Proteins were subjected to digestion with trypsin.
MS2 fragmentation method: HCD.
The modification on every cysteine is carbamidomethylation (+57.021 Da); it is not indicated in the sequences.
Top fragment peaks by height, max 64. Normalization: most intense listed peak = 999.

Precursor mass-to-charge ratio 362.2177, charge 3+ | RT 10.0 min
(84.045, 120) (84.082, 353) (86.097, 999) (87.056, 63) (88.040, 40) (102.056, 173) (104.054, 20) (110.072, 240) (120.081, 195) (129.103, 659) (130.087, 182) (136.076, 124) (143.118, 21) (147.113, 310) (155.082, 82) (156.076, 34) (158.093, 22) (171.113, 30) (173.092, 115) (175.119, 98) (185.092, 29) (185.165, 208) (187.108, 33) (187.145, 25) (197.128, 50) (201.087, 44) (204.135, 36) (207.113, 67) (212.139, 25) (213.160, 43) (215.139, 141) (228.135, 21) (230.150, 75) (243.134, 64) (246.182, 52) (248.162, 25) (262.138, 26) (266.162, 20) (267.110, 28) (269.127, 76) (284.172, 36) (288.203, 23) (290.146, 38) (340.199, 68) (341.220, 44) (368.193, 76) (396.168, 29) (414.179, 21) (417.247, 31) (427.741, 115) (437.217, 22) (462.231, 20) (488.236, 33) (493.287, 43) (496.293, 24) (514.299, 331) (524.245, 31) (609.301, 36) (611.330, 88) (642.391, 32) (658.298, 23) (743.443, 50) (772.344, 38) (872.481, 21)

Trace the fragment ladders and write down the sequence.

Converting the precursor at m/z 362.2177 (3+) to neutral mass gives 1083.631 Da.

y series (read from the C-terminus; start 19.018, water plus a proton):
y1 147.113: +128.095 = K
y2 246.182: +99.069 = V
y4 417.247: +171.065 = a gap that fits G + N (order open)
y5 514.299: +97.052 = P
y6 642.391: +128.092 = K
y7 743.443: +101.052 = T
y8 872.481: +129.038 = E
Going from the last y ion to the whole peptide (MH+): 212.16 = a gap that fits L/I + V (order open)

So far the sequence reads [212.16]ETKP[171.065]VK, with masses in place of the unread parts.

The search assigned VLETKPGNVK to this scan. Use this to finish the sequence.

212.16: VL, 212.152 by calculation
171.065: GN, 171.064 by calculation
Its calculated mass is 1083.629 Da, and the precursor gives 1083.631.

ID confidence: 99%
What each peak is:
- 147.11: y(1)
- 246.18: y(2)
- 417.25: y(4)
- 514.30: y(5)
- 642.39: y(6)
- 743.44: y(7)
- 872.48: y(8)
- 493.29: y(9)²⁺
- 213.16: b(2)
- 129.10: y(1)-H2O
- 130.09: y(1)-NH3
- 427.74: y(8)-H2O²⁺
- 185.17: a(2)
- 269.13: PGN internal
- 368.19: PGNV internal
- 84.05: E-H2O immonium
- 84.08: K-NH3 immonium
- 86.10: L/I immonium
- 87.06: N immonium
- 102.06: E immonium